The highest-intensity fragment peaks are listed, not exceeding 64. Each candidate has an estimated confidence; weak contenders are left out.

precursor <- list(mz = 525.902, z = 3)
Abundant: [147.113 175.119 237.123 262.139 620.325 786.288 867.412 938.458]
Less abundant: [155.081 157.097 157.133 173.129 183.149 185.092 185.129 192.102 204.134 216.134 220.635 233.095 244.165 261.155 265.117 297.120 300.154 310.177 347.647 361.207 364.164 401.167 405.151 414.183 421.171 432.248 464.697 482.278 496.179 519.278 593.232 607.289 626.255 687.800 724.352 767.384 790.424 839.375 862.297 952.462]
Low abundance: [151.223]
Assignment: SPENHDEFTSAVDK, almost certain
PTMs: none; Molecular formula: C66H98N18O27; Intensity explained: 31%; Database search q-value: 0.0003
Explained peaks:
y1 147.113
y2 262.139
y6 620.325
y7 767.384
a2 157.097
y12-NH3++ 687.800
y5 519.278
b2 185.092
int PENHD 593.232
y3 361.207
int ENHD 496.179
b7++ 405.151
y4 432.248

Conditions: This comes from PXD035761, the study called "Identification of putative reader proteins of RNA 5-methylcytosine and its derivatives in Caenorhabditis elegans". Sample source (organism): Caenorhabditis elegans. For digestion, trypsin was used. Analysis was carried out on Q Exactive. Fragments with a clear isotope pattern were recalculated as singly charged ions.